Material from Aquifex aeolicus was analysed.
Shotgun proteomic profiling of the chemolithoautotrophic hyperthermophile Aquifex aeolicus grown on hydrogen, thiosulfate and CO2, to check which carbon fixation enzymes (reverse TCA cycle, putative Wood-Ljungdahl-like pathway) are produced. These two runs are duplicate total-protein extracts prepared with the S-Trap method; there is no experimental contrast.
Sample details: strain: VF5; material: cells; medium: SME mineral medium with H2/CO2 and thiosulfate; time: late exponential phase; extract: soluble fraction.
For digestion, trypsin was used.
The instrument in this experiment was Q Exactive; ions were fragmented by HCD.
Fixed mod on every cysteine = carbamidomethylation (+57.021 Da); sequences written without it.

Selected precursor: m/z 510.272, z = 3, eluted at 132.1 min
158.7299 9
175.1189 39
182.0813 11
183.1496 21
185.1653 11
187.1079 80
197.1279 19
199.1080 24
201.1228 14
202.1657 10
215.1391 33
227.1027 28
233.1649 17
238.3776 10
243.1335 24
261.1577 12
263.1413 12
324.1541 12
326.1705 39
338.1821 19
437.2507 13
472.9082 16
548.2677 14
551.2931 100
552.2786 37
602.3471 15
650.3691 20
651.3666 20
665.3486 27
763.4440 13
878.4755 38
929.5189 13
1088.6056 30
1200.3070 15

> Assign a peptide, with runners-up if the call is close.
DVPEPIDIVNVYR (99%)

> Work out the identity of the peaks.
{"y1": 175.1189, "a2": 187.1079, "internal-VP": 197.1279, "internal-PE-CO": 199.1080, "internal-PE": 227.1027, "internal-VY": 263.1413, "internal-PEP": 324.1541, "internal-VPE": 326.1705, "y2": 338.1821, "y3": 437.2507, "y4": 551.2931, "internal-PEPIDI": 665.3486, "y6": 763.4440, "y7": 878.4755, "y9": 1088.6056}

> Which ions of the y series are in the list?
y1, y2, y3, y4, y6, y7 and y9.

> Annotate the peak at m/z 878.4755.
You are looking at y7 at m/z 878.4755, which corresponds to the last 7 residues (DIVNVYR), charge 1+.

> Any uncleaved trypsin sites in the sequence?
None.

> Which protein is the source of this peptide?
CoA-binding domain-containing protein (aq_1869, O67717), residues 71 to 83.